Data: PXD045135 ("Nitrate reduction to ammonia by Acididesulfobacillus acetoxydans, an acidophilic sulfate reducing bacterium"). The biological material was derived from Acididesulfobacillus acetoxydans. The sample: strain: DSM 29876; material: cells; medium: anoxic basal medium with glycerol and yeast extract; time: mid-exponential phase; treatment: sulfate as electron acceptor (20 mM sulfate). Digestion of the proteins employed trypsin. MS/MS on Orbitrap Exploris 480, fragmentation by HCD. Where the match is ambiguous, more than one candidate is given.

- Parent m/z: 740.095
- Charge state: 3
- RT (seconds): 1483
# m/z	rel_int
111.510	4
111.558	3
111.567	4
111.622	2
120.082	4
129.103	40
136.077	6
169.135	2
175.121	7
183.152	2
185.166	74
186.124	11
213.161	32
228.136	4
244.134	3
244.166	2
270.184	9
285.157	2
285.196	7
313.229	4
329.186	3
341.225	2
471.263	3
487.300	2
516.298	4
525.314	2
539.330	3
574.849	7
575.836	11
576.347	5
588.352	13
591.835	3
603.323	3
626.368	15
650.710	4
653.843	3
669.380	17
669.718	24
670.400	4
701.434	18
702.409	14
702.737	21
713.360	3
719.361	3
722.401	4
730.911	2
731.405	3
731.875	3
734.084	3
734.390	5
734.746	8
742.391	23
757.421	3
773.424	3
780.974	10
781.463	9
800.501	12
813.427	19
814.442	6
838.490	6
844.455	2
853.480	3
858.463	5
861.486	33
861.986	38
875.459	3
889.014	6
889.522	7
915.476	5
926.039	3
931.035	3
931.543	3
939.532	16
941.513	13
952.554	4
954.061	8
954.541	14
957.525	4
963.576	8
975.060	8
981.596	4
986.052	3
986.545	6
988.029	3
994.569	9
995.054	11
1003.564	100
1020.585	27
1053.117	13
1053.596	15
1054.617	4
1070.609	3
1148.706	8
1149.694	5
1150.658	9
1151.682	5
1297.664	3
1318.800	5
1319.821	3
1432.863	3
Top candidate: IVGATTDKNGLKGYVLTLQAR
P(correct): 99%
Modifications: none; Theoretical neutral mass: 2217.2481 Da; Share of listed intensity explained: 53%; Protein: Probable glycine dehydrogenase (decarboxylating) subunit 1 (gcvPA, A0A8S0WHQ8)
Explained peaks: 1003.56 -> y19 2+ | 185.17 -> a2 | 213.16 -> b2 | 1020.59 -> y9 | 669.72 -> y19 3+ isotope | 701.43 -> y6 | 669.38 -> y19 3+ | 939.53 -> y17 2+ | 1053.12 -> y20 2+ | 588.35 -> y5 | 800.50 -> y7 | 995.05 -> y19-NH3 2+ | 186.12 -> internal KG | 780.97 -> y14 2+ | 994.57 -> y19-H2O 2+ | 270.18 -> b3 | 1148.71 -> y10 | 975.06 -> y18 2+ | 963.58 -> y8 | 889.52 -> y16 2+ isotope | 574.85 -> y10 2+ | 175.12 -> y1 | 838.49 -> y15 2+ | 136.08 -> imm Y | 889.01 -> y16 2+ | 1318.80 -> y12 | 957.53 -> b10 | 228.14 -> internal VGA | 313.23 -> a4 | 931.54 -> y17-NH3 2+ isotope | 734.08 -> p-H2O 3+ | 329.19 -> internal VGAT | 1432.86 -> y13 | 244.13 -> internal DK | 931.04 -> y17-NH3 2+ | 1070.61 -> b11 | 525.31 -> b6-H2O | 487.30 -> y4 | 341.23 -> b4 | 285.16 -> internal NGL